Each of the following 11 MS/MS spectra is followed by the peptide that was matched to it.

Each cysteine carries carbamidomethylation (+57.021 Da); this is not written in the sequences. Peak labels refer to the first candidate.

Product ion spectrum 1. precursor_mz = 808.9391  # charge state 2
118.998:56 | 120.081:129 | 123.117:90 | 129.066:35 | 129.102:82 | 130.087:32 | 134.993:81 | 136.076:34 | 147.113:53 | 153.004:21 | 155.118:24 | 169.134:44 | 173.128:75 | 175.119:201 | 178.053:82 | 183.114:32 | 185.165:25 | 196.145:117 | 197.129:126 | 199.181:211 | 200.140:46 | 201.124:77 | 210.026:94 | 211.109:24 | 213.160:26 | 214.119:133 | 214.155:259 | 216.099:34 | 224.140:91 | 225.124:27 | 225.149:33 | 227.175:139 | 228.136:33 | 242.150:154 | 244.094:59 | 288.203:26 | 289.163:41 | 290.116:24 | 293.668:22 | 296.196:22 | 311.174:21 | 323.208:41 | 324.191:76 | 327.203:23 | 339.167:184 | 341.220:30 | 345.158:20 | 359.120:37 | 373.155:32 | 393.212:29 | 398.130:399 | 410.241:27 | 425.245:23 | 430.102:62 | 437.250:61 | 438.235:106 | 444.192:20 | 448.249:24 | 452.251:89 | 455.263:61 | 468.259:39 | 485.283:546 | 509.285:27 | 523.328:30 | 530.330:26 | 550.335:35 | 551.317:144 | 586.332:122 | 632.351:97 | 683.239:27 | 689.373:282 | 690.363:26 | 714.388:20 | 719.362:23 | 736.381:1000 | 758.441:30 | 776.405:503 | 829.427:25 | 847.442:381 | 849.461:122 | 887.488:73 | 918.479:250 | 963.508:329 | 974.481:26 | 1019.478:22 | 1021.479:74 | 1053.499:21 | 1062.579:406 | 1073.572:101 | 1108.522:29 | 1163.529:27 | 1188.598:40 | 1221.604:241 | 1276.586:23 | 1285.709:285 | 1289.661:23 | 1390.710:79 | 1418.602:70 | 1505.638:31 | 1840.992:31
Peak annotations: 175.119 is y1, 199.181 is a2, 227.175 is b2, 530.330 is y4, 758.441 is y6, 887.488 is y7, 1073.572 is y9, 1188.598 is y10, 1289.661 is y11, 1390.710 is y12
Ranking: {"LITTDSVEEVILER": "90%"}
Mods: none | Precursor error: -2.0 ppm

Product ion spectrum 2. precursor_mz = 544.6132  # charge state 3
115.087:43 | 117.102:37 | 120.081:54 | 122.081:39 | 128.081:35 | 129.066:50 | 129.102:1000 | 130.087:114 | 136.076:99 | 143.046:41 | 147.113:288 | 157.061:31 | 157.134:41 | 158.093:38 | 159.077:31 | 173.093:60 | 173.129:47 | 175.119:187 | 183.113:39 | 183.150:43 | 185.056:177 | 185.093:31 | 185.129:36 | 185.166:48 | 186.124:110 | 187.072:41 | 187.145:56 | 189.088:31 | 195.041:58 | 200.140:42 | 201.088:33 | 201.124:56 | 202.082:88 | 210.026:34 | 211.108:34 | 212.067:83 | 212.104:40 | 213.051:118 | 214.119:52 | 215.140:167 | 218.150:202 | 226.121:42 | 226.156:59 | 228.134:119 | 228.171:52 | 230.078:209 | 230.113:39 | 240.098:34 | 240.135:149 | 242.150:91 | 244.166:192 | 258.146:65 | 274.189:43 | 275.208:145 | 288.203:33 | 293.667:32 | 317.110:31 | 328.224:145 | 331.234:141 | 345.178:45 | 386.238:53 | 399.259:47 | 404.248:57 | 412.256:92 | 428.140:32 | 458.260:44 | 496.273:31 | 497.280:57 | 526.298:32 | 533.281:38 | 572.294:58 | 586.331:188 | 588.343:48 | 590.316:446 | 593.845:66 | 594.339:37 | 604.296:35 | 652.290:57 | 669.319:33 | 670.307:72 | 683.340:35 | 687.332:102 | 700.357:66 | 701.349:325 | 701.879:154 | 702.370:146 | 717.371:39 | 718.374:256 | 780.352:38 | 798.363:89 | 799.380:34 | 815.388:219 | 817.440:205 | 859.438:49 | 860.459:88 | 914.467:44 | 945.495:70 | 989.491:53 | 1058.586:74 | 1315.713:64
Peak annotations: 129.102 is y1-H2O, 130.087 is y1-NH3, 147.113 is y1, 202.082 is a2, 212.067 is b2-H2O, 213.051 is b2-NH3, 230.078 is b2, 258.146 is y4-H2O++, 275.208 is y2, 317.110 is b3, 345.178 is int(SEK), 386.238 is y3-H2O, 404.248 is y3, 428.140 is b4-H2O, 458.260 is int(SEKL), 590.316 is y5, 593.845 is y10++, 669.319 is b6-H2O, 670.307 is b6-NH3, 687.332 is b6, 700.357 is y6-H2O, 701.349 is y6-NH3, 701.879 is y12++, 718.374 is y6, 798.363 is b7-NH3, 815.388 is b7, 817.440 is y7, 914.467 is b8, 945.495 is y8, 1058.586 is y9, 1315.713 is y11
Ranking: {"DNSEKLQVQGEEKK": "99%"}
Mods: none | Precursor error: +0.9 ppm

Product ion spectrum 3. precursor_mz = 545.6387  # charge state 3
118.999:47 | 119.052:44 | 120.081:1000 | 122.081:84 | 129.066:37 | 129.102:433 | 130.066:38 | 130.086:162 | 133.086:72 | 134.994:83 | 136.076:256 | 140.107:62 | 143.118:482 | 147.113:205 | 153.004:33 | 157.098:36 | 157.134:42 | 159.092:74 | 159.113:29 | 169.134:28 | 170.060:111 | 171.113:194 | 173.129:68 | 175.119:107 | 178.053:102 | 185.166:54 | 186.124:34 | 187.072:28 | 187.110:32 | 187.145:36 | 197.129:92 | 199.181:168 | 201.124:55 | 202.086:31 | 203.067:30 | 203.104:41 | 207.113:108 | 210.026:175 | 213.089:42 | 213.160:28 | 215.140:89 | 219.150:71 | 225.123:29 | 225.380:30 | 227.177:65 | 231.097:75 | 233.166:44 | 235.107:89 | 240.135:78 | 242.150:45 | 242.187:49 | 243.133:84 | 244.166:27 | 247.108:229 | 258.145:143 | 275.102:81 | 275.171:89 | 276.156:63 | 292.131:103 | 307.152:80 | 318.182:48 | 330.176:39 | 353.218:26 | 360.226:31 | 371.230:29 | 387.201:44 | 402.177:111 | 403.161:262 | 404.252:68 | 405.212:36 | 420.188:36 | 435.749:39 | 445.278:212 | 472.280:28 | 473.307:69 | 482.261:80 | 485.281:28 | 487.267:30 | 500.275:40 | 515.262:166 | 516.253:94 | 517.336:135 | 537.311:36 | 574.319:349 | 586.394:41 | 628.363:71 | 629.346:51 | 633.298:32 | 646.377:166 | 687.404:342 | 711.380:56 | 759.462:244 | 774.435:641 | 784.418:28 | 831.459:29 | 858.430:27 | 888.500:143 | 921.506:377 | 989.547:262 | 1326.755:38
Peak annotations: 129.102 is y1-H2O, 130.086 is y1-NH3, 136.076 is imm(Y), 147.113 is y1, 258.145 is y2-H2O, 275.102 is b2-NH3, 276.156 is y2, 292.131 is b2, 371.230 is y6-H2O++, 402.177 is b3-H2O, 403.161 is b3-NH3, 404.252 is y3, 405.212 is int(YQL), 420.188 is b3, 435.749 is y7-H2O++, 500.275 is int(ELKE), 515.262 is b4-H2O, 517.336 is y4, 628.363 is y5-H2O, 629.346 is y5-NH3, 646.377 is y5, 759.462 is y6, 858.430 is b7-H2O, 888.500 is y7, 1326.755 is y11-NH3
Ranking: {"QYQLLTELELKEK": "99%"}
Mods: none | Precursor error: +1.0 ppm

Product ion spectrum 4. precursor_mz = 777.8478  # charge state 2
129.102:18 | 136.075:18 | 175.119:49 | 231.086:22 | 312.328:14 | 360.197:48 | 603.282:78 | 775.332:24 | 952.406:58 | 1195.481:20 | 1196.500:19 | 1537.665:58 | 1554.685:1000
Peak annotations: 136.075 is imm(Y), 175.119 is y1, 360.197 is y3, 603.282 is y5, 775.332 is y7, 952.406 is b9, 1195.481 is b11, 1554.685 is precursor
Ranking: {"YGSTNTRGDNEGQR": "90%"}
Mods: none | Precursor error: -0.5 ppm

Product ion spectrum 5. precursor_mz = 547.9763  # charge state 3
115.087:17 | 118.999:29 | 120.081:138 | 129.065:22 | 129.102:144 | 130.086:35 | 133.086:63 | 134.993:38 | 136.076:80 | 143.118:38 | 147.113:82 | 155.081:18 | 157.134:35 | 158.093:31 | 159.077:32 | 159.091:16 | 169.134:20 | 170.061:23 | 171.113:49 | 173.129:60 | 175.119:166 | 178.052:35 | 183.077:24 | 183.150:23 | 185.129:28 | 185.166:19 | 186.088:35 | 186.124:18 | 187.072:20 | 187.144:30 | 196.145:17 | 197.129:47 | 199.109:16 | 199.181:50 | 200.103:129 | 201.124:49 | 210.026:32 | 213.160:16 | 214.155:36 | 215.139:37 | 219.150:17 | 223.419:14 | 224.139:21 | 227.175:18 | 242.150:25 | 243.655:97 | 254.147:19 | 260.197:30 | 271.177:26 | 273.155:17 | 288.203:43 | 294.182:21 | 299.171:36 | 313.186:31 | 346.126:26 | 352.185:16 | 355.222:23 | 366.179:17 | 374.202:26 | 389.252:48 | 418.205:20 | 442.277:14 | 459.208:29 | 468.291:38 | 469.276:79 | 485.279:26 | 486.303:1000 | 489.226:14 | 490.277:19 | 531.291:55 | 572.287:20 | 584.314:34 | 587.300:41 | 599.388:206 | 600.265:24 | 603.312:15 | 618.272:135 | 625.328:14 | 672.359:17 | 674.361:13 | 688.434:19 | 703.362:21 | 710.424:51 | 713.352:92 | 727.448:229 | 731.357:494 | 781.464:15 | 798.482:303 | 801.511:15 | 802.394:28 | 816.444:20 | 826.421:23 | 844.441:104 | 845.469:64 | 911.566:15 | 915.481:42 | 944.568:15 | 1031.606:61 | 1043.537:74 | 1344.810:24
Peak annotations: 157.134 is int(IA-CO), 158.093 is y1-NH3, 171.113 is int(PT-CO), 175.119 is y1, 185.129 is int(IA), 186.124 is y3-H2O++, 187.144 is int(TL-CO), 197.129 is int(TL-H2O), 199.109 is int(PT), 199.181 is int(LI-CO), 200.103 is int(AQ), 214.155 is int(QI-CO), 215.139 is int(TL), 227.175 is int(LI), 242.150 is int(QI), 243.655 is y4++, 271.177 is y2-NH3, 273.155 is b3, 288.203 is y2, 313.186 is int(IAQ), 346.126 is int(TDE), 355.222 is y6-H2O++, 366.179 is b7++, 374.202 is b4, 389.252 is y3, 459.208 is int(TDEL), 468.291 is y4-H2O, 469.276 is y4-NH3, 486.303 is y4, 489.226 is b5, 599.388 is y5, 600.265 is b6-H2O, 618.272 is b6, 703.362 is a7, 710.424 is y6-NH3, 713.352 is b7-H2O, 727.448 is y6, 731.357 is b7, 781.464 is y7-NH3, 798.482 is y7, 816.444 is a8, 844.441 is b8, 911.566 is y8, 915.481 is b9, 1043.537 is b10
Ranking: {"SGKTDELIAQIPTLR": "99%"}
Mods: none | Precursor error: -1.6 ppm

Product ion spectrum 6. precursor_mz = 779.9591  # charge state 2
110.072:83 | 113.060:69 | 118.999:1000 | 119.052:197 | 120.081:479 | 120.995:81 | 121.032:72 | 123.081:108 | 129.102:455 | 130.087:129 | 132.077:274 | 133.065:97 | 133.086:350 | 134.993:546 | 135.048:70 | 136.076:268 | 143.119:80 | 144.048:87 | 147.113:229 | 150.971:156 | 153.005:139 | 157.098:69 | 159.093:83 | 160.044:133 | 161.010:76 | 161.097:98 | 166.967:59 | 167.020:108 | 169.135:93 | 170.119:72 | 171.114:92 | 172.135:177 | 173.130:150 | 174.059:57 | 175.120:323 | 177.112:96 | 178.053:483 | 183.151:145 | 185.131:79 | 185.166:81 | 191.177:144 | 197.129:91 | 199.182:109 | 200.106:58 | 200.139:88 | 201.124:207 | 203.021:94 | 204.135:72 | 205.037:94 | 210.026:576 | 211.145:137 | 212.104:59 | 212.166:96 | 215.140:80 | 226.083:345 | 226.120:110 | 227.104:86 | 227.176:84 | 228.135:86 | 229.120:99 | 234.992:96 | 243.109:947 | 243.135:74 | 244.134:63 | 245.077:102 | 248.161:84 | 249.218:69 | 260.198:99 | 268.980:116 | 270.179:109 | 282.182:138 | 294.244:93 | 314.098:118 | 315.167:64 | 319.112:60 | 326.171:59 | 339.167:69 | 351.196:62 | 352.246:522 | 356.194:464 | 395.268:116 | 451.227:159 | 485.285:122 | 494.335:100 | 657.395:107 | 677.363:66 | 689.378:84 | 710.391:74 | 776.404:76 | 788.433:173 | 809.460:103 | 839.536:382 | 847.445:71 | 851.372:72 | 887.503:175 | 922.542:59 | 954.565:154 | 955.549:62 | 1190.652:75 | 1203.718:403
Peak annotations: 129.102 is y1-H2O, 130.087 is y1-NH3, 136.076 is imm(Y), 147.113 is y1, 204.135 is y2, 226.083 is b2-NH3, 243.109 is b2, 339.167 is b3-NH3, 356.194 is b3, 710.391 is y6, 809.460 is y7, 922.542 is y8, 1203.718 is y11
Ranking: {"NQLPLAIVYMVIGK": "90%"}
Mods: none | Precursor error: +5.4 ppm

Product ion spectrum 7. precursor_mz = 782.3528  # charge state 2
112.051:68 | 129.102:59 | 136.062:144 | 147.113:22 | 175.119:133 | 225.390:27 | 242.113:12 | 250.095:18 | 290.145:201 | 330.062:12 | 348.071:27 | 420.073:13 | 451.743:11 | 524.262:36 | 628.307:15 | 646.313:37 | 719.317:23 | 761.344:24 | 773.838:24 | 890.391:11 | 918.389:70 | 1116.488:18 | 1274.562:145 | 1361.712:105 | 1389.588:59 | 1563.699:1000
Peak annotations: 175.119 is y1, 290.145 is y2, 628.307 is y5-H2O, 646.313 is y5, 761.344 is y6, 773.838 is precursor-NH3++, 890.391 is y7, 918.389 is b9, 1116.488 is y9-NH3, 1274.562 is b12, 1389.588 is b13, 1563.699 is precursor
Ranking: {"ASNSASREDQLDDR": "90%"}
Mods: none | Precursor error: -0.7 ppm

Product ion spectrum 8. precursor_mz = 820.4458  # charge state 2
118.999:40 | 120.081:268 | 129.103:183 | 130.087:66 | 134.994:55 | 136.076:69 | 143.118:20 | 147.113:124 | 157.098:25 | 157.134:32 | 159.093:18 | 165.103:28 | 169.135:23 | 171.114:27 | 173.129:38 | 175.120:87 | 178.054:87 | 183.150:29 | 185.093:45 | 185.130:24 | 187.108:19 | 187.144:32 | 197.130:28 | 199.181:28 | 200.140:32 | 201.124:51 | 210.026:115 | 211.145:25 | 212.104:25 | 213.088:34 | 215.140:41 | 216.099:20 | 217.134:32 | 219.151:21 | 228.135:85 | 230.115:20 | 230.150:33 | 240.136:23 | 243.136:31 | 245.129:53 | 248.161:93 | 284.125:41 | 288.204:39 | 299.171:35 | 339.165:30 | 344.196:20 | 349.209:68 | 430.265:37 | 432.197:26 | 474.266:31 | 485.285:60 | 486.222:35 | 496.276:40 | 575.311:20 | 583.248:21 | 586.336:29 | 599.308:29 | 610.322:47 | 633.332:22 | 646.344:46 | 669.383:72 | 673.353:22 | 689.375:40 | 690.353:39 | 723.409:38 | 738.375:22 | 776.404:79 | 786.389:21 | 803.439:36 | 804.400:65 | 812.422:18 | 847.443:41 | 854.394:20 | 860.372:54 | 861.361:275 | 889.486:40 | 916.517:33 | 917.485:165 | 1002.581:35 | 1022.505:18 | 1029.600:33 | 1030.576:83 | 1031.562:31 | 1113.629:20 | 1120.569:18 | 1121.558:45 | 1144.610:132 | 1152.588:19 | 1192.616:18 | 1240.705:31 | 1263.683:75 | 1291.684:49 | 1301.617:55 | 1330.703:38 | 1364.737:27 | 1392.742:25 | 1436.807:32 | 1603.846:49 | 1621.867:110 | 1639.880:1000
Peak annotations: 120.081 is imm(F), 129.103 is y1-H2O, 130.087 is y1-NH3, 147.113 is y1, 230.150 is y2-H2O, 248.161 is y2, 349.209 is y3, 496.276 is y4, 610.322 is y5, 646.344 is b12++, 723.409 is y6, 776.404 is a8, 786.389 is b8-H2O, 804.400 is b8, 889.486 is a9, 917.485 is b9, 1002.581 is a10, 1030.576 is b10, 1144.610 is b11, 1263.683 is a12, 1291.684 is b12, 1364.737 is a13, 1392.742 is b13, 1639.880 is precursor
Ranking: {"GRDLGFGTILNFTTK": "99%"}
Mods: none | Precursor error: +2.5 ppm

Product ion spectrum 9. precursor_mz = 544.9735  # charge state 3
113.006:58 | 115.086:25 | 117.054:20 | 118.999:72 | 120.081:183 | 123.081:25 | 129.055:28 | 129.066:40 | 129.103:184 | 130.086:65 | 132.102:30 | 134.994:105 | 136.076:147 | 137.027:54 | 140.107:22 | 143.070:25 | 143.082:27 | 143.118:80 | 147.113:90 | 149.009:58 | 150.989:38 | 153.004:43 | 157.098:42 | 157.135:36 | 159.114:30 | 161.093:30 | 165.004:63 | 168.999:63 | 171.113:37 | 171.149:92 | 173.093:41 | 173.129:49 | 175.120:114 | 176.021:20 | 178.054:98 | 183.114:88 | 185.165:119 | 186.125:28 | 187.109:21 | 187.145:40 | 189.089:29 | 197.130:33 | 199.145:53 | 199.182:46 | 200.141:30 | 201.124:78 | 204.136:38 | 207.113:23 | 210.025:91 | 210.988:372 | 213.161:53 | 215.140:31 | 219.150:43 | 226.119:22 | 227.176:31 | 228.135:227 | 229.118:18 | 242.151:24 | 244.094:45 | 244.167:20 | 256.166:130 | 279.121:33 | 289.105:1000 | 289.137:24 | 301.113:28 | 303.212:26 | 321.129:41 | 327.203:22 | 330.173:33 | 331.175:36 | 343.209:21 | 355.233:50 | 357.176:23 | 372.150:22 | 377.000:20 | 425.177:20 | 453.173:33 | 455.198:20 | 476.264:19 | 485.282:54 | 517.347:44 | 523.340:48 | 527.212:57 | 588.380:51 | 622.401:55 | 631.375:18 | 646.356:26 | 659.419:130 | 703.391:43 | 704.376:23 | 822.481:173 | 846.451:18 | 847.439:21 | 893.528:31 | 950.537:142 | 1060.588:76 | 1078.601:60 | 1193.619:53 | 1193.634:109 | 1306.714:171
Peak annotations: 129.066 is b2, 129.103 is y1-H2O, 130.086 is y1-NH3, 136.076 is imm(Y), 147.113 is y1, 200.141 is a3, 228.135 is b3, 256.166 is int(AAL), 301.113 is int(DQG), 303.212 is y2, 327.203 is b4, 357.176 is int(IDQ), 372.150 is int(DQGA), 517.347 is y4, 588.380 is y5, 659.419 is y6, 703.391 is y13++, 822.481 is y7, 893.528 is y8, 950.537 is y9, 1060.588 is y10-H2O, 1078.601 is y10, 1193.634 is y11, 1306.714 is y12
Ranking: {"GAVVIDQGAYAALTRK": "99%"}
Mods: none | Precursor error: -0.5 ppm

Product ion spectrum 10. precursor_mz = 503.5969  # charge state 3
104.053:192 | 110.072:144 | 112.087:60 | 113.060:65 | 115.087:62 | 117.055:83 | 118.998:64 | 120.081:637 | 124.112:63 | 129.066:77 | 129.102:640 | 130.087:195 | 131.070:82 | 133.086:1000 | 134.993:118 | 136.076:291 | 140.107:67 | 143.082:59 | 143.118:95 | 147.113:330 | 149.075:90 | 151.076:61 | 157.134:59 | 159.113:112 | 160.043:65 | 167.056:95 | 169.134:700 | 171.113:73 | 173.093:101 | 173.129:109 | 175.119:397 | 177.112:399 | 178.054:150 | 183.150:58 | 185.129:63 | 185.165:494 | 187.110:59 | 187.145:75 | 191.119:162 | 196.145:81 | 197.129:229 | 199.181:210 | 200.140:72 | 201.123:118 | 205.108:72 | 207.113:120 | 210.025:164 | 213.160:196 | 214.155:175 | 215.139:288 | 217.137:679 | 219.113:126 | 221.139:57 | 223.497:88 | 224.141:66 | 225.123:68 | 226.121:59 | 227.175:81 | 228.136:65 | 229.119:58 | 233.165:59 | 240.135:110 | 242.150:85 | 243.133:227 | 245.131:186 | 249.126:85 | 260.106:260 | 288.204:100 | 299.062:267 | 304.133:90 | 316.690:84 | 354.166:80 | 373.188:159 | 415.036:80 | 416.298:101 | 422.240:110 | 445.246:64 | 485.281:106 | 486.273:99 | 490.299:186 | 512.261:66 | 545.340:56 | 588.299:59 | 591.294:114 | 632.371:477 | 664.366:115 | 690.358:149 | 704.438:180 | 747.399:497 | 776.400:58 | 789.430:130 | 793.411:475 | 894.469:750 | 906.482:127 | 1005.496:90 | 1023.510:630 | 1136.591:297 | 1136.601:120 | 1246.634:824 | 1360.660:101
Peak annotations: 104.053 is imm(M), 112.087 is imm(R-NH3), 120.081 is imm(F), 175.119 is y1, 200.140 is y3-NH3++, 217.137 is a2, 245.131 is b2, 288.204 is y2, 316.690 is y5++, 373.188 is b3, 416.298 is y3, 486.273 is b4, 512.261 is y8++, 545.340 is y4, 632.371 is y5, 747.399 is y6, 894.469 is y7, 1005.496 is y8-H2O, 1023.510 is y8, 1136.591 is y9, 1246.634 is y10-H2O
Ranking: {"IMQLEFDSEKLR": "99%"}
Mods: none | Precursor error: -1.1 ppm

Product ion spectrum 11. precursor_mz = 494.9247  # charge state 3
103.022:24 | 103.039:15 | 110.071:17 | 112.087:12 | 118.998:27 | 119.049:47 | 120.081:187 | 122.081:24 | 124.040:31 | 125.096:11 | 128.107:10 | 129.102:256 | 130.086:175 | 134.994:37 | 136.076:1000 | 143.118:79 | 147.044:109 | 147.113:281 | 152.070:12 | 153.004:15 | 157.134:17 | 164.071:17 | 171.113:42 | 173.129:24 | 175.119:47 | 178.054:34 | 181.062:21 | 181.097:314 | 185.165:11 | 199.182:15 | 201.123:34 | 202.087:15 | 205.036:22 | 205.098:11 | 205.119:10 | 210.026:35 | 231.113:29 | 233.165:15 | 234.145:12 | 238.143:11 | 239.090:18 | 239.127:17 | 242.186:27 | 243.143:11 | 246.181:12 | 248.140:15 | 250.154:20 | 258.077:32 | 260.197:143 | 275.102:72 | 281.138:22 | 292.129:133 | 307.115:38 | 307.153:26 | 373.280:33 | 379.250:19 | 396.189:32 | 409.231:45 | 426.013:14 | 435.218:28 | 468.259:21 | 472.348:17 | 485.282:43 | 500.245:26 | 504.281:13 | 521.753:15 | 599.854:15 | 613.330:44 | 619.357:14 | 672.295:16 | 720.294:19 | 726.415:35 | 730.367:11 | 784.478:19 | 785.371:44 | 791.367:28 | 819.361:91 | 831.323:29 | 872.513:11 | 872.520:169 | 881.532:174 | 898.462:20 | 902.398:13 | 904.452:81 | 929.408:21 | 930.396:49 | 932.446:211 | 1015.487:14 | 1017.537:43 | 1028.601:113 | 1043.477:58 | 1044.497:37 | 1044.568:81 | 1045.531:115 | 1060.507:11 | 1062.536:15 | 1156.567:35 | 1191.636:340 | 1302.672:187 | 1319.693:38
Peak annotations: 112.087 is imm(R-NH3), 120.081 is imm(F), 129.102 is y1-H2O, 130.086 is y1-NH3, 136.076 is imm(Y), 147.113 is y1, 205.098 is int(FG), 242.186 is y2-H2O, 260.197 is y2, 275.102 is b2-NH3, 292.129 is b2, 373.280 is y3, 379.250 is y6++, 472.348 is y4, 500.245 is int(DREV), 872.520 is y7, 1044.568 is y9, 1191.636 is y10, 1302.672 is y11-NH3, 1319.693 is y11
Ranking: {"YQFGDDREVLLK": "99%"}
Mods: none | Precursor error: +0.6 ppm

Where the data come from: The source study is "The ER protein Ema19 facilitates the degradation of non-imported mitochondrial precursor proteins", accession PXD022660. Species listed for the study: Chlamydomonas reinhardtii and Saccharomyces cerevisiae. Yeast grown in full glucose medium, glass-bead lysis, GFP-Trap pull-down, on-bead trypsin digest, C18 stage tips; 30 cm C18 column, 90 min gradient, Q Exactive HF, data-dependent top15 HCD. Protein digestion was performed with trypsin. Data were collected on Q Exactive HF. Peaks come from MaxQuant's processed lists, in which most multiply charged fragments are given as 1+.